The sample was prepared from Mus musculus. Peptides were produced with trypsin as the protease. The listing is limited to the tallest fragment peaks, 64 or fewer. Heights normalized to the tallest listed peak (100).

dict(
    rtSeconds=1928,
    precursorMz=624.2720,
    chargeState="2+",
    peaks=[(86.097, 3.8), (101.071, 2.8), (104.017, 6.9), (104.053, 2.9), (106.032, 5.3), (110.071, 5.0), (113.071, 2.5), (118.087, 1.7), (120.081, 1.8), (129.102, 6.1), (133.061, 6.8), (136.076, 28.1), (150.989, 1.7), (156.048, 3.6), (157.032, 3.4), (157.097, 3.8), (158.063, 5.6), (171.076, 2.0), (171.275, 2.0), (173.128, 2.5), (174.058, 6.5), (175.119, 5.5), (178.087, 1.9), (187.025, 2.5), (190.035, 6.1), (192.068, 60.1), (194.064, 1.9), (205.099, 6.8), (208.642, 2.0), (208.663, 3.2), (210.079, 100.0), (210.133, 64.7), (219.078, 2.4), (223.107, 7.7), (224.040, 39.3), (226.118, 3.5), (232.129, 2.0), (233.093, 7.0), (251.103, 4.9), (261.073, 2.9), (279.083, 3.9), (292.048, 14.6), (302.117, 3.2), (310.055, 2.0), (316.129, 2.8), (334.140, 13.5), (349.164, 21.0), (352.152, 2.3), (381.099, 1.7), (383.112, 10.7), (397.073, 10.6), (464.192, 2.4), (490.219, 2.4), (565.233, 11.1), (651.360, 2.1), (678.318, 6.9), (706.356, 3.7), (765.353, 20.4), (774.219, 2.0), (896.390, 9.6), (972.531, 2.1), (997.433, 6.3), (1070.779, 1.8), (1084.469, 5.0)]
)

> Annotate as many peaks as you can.
136.08 imm(Y), 349.16 y(2), 765.35 y(6), 334.14 b(3)-H2O, 565.23 y(4), 896.39 y(7), 223.11 a(2), 233.09 b(2)-H2O, 678.32 y(5), 997.43 y(8), 175.12 y(1), 1084.47 y(9), 251.10 b(2), 86.10 imm(L/I), 104.05 imm(M), 464.19 y(3), 490.22 y(8)-H2O++, 352.15 b(3)

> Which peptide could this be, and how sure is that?
* YSTMSITDC[Propionamide]R - 99%

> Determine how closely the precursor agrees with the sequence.
Theory gives m/z 624.2734; the error is then -2.2 ppm.

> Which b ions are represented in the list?
b2 and b3.

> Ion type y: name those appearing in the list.
y1, y2, y3, y4, y5, y6, y7, y8 and y9.